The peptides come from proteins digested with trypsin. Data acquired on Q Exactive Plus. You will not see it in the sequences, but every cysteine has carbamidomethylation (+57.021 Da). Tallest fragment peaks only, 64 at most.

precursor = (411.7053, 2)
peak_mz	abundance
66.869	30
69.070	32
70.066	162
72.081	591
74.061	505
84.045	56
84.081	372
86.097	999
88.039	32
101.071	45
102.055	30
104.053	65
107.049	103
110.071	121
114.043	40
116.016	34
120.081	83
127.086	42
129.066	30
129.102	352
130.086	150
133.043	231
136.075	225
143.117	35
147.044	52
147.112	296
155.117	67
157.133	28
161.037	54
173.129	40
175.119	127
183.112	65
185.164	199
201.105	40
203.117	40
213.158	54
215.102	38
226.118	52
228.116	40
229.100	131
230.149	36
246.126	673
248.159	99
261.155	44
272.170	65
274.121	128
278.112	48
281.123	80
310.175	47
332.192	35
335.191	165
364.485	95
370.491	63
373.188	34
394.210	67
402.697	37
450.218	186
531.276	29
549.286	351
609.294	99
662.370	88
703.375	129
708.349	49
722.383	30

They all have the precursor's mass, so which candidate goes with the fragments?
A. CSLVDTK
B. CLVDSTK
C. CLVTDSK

B, i.e. CLVDSTK.

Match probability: 0.99
Annotated peaks: {"imm. V": 72.081, "imm. T": 74.061, "imm. K-NH3": 84.081, "imm. L/I": 86.097, "imm. D": 88.039, "y1-H2O": 129.102, "y1-NH3": 130.086, "a1": 133.043, "y1": 147.112, "int LV-CO": 185.164, "int LV": 213.158, "int VD": 215.102, "y2-H2O": 230.149, "a2": 246.126, "y2": 248.159, "b2": 274.121, "y3": 335.191, "b3": 373.188, "precursor-H2O^2": 402.697, "y4": 450.218, "y5-H2O": 531.276, "y5": 549.286, "y6": 662.370}